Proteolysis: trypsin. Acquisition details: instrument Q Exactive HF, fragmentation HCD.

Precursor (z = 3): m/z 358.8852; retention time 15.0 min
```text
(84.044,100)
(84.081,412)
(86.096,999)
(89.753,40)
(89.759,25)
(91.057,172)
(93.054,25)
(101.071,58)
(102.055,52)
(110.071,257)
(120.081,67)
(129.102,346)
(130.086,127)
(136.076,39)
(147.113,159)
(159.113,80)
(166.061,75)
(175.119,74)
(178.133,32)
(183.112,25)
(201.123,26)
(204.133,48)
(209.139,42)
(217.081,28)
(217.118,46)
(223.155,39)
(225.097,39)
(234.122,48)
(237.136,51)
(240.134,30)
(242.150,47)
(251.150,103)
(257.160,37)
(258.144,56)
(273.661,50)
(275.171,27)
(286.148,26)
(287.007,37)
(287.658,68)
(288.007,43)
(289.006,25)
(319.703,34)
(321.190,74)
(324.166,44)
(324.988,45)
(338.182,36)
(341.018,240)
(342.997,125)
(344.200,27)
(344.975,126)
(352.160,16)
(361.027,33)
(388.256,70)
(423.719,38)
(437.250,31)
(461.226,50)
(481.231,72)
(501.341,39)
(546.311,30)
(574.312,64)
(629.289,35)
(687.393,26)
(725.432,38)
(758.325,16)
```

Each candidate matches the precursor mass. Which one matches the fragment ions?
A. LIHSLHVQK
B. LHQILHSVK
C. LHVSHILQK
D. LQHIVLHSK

Option C, LHVSHILQK. Counting the matched b and y ions gives 2 for A, 2 for B, 12 for C and 2 for D.

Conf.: very high
Annotation: 84.044 -> Q-NH3 immonium, 84.081 -> K-NH3 immonium, 86.096 -> L/I immonium, 101.071 -> Q immonium, 110.071 -> H immonium, 129.102 -> y1-H2O, 130.086 -> y1-NH3, 147.113 -> y1, 209.139 -> internal HV-CO, 223.155 -> a2, 225.097 -> internal SH, 237.136 -> internal HV, 242.150 -> internal LQ, 251.150 -> b2, 257.160 -> y2-H2O, 258.144 -> y2-NH3, 275.171 -> y2, 287.658 -> b5++, 319.703 -> y5++, 321.190 -> y8+++, 324.166 -> internal HVS, 338.182 -> internal SHI, 344.200 -> b6++, 388.256 -> y3, 437.250 -> b4, 461.226 -> internal HVSH, 501.341 -> y4, 546.311 -> a5, 574.312 -> b5, 687.393 -> b6, 725.432 -> y6